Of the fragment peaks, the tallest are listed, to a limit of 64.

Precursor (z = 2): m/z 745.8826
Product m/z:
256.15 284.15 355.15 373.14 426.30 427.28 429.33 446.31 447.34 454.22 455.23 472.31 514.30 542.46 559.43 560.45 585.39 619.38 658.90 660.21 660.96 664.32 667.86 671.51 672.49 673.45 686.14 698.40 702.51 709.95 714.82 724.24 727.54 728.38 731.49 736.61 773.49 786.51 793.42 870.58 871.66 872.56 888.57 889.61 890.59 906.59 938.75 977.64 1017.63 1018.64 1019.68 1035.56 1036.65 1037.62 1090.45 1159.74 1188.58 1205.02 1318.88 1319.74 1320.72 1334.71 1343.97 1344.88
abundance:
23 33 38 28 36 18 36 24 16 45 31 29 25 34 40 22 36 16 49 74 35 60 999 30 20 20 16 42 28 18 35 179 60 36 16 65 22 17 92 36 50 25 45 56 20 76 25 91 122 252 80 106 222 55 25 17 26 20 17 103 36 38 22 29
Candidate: (carb)-IPFLAIEDC(cam)IEK (high, 90%)
Formula: C67H107N15O21S; Theoretical neutral mass: 1489.7487 Da; Error: +1.3 ppm; Cleavages seen: 7 of 11; From protein: 1-deoxy-D-xylulose 5-phosphate reductoisomerase (dxr, O31753); Stretches of unproven order: P2-F3, D8-E11
Identified fragments: 664.32 (y(5)), 793.42 (y(6)), 906.59 (y(7)), 977.64 (y(8)), 1090.45 (y(9)), 1334.71 (y(11)), 667.86 (y(11)^2), 514.30 (b(4)), 585.39 (b(5)), 698.40 (b(6)), 1344.88 (b(11)), 888.57 (y(7)-H2O), 373.14 (a(3))

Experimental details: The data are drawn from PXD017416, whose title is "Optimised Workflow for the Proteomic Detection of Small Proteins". The sample comes from Bacillus subtilis subsp. subtilis str. 168. Experimental condition: strain: 168 trp+; material: cells; extract: Lys-C digest; method: LTQ Orbitrap Elite, CID. Fragmentation = CID. Fragment m/z values are accurate only to about 0.5.